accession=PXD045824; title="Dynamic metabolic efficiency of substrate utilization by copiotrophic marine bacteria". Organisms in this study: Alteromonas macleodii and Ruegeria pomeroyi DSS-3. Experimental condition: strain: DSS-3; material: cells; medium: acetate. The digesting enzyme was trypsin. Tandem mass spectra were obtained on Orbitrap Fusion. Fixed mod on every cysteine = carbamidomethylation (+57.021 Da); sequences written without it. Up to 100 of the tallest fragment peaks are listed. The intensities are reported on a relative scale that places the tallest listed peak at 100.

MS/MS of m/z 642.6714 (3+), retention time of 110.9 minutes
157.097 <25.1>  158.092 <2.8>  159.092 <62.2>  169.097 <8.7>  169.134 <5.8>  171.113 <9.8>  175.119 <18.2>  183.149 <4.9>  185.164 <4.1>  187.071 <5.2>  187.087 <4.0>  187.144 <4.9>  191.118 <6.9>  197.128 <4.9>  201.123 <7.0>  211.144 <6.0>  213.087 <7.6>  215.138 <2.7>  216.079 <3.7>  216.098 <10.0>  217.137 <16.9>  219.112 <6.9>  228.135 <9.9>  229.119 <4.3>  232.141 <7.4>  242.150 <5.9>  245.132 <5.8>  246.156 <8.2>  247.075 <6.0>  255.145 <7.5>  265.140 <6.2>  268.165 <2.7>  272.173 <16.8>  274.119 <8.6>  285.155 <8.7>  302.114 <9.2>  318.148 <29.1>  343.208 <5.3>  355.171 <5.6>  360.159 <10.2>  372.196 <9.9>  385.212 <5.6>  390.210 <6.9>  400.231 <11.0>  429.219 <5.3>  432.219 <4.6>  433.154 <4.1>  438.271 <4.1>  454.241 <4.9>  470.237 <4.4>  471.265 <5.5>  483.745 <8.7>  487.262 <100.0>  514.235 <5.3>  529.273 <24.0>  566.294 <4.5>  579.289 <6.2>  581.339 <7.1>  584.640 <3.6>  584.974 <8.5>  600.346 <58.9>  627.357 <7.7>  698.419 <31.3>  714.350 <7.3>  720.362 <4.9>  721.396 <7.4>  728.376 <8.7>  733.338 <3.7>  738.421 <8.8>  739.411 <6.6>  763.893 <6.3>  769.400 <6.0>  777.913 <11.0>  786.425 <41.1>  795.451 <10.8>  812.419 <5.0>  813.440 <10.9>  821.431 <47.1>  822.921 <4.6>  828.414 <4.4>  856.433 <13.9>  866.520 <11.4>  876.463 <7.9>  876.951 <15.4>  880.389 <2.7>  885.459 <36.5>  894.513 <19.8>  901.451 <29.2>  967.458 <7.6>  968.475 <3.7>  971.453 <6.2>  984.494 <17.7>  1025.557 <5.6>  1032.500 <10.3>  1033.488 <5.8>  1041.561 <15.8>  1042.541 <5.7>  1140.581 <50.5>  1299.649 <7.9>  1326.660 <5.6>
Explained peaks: {"272.173": "y2 +RP", "400.231": "y3 +Q", "487.262": "y4 +S", "600.346": "y5 +L", "786.425": "y6 +W", "901.451": "y7 +D", "1032.500": "y8 +M", "1299.649": "y11 +PAV", "728.376": "y12^2+ +R", "777.913": "y13^2+ +V", "821.431": "y14^2+ +S", "885.459": "y15^2+ +Q", "157.097": "b2 +GV", "285.155": "b3 +Q", "627.357": "b6 +SVR", "795.451": "b8 +PA", "894.513": "b9 +V", "1025.557": "b10 +M", "1140.581": "b11 +D", "1326.660": "b12 +W", "763.893": "b14^2+ +LS", "255.145": "y2-NH3", "470.237": "y4-NH3", "769.400": "y6-NH3", "812.419": "y14-H2O^2+", "876.463": "y15-H2O^2+", "876.951": "y15-NH3^2+", "866.520": "a9", "169.097": "internal PA", "171.113": "internal AV", "201.123": "internal LS", "216.098": "internal QS", "228.135": "internal VQ", "247.075": "internal MD", "268.165": "internal PAV", "274.119": "internal DW-CO", "302.114": "internal DW", "343.208": "internal SVR", "372.196": "internal SQR", "433.154": "internal MDW", "471.265": "internal QSVR", "514.235": "internal PAVMD", "159.092": "Imm-W"}
Possible peptides:
1) GVQSVRPAVMDWLSQRP (confident)
Precursor mass error: -0.9 ppm | Intensity explained: 62% | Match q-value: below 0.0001 | Protein: phosphoenolpyruvate--protein phosphotransferase (SPO3034, Q5LP18) | Residues: 731-747 | Order taken from the database: G1-V2, P7-A8, R16-P17